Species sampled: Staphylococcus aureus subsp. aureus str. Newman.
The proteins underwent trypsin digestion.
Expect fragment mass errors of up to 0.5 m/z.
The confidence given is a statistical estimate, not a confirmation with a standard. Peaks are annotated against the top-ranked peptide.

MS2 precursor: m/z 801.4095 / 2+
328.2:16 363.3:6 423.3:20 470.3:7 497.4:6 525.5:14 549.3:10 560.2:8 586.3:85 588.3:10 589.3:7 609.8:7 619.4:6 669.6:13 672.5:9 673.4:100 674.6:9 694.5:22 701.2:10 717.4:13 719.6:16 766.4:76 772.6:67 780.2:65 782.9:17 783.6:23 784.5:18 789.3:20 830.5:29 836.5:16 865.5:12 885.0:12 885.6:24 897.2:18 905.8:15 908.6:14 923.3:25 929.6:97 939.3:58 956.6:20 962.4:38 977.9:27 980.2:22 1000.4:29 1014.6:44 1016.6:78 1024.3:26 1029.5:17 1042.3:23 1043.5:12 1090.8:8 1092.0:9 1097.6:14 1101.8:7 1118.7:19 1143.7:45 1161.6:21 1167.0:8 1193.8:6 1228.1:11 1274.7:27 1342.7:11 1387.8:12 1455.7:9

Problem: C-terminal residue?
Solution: It is lysine (K).

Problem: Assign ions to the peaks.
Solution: y3+ 423.3, y4+ 586.3, y5+ 673.4, y6+ 772.6, y7+ 885.6, y8+ 1014.6, y9+ 1143.7, y10+ 1274.7, y11+ 1387.8, y11++ 694.5, b3+ 328.2, b5+ 588.3, b6+ 717.4, b7+ 830.5, b8+ 929.6, b9+ 1016.6, b11+ 1342.7, b12+ 1455.7, b10-H2O+ 1161.6, y5+ isotope 674.6

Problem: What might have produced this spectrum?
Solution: DVIMEELVSYYLK 0.99

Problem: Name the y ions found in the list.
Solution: y3, y4, y5, y6, y7, y8, y9, y10 and y11.

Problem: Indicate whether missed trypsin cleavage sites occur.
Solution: Missed sites: 0.

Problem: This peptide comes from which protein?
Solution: UPF0297 protein NWMN_1518 (NWMN_1518, A6QHF8), residues 70 to 82.